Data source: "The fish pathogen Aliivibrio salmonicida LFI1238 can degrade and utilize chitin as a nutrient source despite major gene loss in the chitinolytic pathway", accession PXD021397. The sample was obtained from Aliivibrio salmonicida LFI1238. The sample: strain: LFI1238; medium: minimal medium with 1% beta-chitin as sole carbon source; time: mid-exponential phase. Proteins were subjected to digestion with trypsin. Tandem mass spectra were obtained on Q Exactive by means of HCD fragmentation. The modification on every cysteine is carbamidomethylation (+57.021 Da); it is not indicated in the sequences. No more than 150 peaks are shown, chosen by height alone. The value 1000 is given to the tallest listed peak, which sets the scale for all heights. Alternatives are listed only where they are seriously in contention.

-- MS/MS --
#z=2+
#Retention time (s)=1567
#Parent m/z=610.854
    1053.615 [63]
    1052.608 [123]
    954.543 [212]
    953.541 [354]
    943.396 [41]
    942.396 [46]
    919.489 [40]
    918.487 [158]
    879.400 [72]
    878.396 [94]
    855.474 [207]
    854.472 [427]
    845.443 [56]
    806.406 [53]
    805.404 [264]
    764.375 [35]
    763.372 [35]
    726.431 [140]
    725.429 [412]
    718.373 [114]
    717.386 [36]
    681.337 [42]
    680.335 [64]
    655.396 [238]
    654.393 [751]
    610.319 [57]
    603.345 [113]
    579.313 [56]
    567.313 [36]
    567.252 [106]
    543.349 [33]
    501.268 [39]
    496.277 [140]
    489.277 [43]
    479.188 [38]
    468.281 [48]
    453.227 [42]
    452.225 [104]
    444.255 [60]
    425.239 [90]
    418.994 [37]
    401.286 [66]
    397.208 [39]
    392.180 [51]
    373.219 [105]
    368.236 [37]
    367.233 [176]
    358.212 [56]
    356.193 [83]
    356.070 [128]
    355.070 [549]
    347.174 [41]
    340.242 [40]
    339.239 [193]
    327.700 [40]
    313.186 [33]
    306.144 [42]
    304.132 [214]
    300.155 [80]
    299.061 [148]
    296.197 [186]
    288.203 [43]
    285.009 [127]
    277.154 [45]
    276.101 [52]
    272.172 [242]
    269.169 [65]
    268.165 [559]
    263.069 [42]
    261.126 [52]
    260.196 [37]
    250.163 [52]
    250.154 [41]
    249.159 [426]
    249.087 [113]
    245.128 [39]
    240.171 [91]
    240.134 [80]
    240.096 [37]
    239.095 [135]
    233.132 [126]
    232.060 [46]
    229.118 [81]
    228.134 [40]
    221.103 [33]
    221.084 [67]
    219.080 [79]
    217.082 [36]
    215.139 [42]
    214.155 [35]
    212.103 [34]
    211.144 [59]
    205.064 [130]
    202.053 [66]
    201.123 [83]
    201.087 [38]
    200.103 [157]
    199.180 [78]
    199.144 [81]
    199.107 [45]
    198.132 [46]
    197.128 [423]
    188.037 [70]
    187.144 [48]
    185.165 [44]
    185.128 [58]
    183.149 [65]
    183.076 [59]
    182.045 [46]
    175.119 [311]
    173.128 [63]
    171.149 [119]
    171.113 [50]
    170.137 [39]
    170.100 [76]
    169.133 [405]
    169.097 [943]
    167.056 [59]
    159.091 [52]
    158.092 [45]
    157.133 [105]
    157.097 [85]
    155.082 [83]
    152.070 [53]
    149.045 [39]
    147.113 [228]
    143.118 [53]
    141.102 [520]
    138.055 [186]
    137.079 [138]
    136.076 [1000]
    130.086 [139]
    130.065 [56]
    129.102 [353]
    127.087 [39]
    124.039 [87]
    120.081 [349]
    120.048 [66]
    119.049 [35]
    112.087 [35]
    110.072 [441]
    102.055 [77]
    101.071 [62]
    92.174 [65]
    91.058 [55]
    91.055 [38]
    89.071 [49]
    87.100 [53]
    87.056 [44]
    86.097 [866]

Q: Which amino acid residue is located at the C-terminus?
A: R, arginine.

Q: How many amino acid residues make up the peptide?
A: A total of 12 residues.

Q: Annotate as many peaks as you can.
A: y1 = 175.119 | y3 = 373.219 | y4 = 444.255 | y6 = 654.393 | y6^2+ = 327.700 | y7 = 725.429 | y8 = 854.472 | y9 = 953.541 | y10 = 1052.608 | b2 = 169.097 | b3 = 268.165 | b4 = 367.233 | b5 = 496.277 | b6 = 567.313 | y1-NH3 = 158.092 | y3-NH3 = 356.193 | b3-H2O = 250.154 | a2 = 141.102 | a3 = 240.171 | a4 = 339.239 | a5 = 468.281 | int. PVV = 296.197 | int. VEA = 300.155 | int. VEAP = 397.208 | int. PVVE = 425.239 | Imm-L/I = 86.097 | Imm-E = 102.055 | Imm-R-NH3 = 112.087 | Imm-L/I isotope = 87.100 | b2 isotope = 170.100 | b3 isotope = 269.169 | a4 isotope = 340.242 | b4 isotope = 368.236 | y6 isotope = 655.396 | y7 isotope = 726.431 | y8 isotope = 855.474 | y9 isotope = 954.543 | y10 isotope = 1053.615

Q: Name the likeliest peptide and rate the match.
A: APVVEAPLAPTR, very strong, 99%
Probably mixed in: YLDM[+15.9949]LDYNR, charge 2, m/z 609.78; its peaks: b2 = 277.154 | b3 = 392.180 | y3 = 452.225 | y4 = 567.252 | y5 = 680.335 | y7 = 942.396